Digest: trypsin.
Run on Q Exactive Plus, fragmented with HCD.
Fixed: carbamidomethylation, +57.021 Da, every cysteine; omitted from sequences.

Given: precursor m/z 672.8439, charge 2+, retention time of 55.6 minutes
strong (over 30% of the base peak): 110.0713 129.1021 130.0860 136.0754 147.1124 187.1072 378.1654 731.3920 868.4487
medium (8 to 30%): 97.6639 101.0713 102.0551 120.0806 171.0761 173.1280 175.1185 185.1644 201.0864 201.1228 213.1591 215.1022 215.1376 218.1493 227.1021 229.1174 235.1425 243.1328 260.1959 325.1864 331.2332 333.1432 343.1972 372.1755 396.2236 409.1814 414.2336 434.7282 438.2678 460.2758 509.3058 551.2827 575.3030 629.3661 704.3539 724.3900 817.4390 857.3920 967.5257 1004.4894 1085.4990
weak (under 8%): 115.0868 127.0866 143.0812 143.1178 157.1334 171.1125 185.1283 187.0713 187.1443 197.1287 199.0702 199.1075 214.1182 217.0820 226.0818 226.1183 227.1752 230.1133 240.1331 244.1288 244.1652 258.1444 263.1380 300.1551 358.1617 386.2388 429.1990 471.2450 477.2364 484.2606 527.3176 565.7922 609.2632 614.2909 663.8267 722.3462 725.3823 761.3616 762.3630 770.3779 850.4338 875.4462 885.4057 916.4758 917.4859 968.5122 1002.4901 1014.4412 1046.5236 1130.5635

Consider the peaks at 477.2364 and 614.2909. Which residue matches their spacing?
They sit 137.0545 apart, and that matches histidine (H) (residue mass 137.0589).

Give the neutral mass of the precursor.
1343.673 Da, i.e. (m/z − 1.00728) × 2.

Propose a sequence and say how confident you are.
DVYVHGVDEALK (confident)

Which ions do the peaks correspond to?
102.06 is imm(E) | 110.07 is imm(H) | 129.10 is y1-18 | 130.09 is y1-17 | 136.08 is imm(Y) | 147.11 is y1 | 157.13 is internal-AL-28 | 185.13 is internal-AL | 187.11 is a2 | 201.09 is internal-EA | 215.10 is b2 | 235.14 is internal-VY-28 | 260.20 is y2 | 263.14 is internal-VY | 331.23 is y3 | 378.17 is b3 | 409.18 is internal-HGVD | 429.20 is internal-DEAL | 434.73 is y8(2+) | 460.28 is y4 | 477.24 is b4 | 484.26 is y9(2+) | 565.79 is y10(2+) | 575.30 is y5 | 614.29 is b5 | 731.39 is y7 | 770.38 is b7 | 850.43 is y8-18 | 868.45 is y8 | 885.41 is b8 | 967.53 is y9 | 1014.44 is b9 | 1085.50 is b10

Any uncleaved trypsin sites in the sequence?
No, none.

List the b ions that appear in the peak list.
b2, b3, b4, b5, b7, b8, b9 and b10.

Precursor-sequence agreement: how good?
Expected m/z 672.8433; deviation +0.8 ppm.

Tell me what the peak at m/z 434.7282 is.
m/z 434.7282 is identified as y8(2+), representing the last 8 residues (HGVDEALK), charge 2+.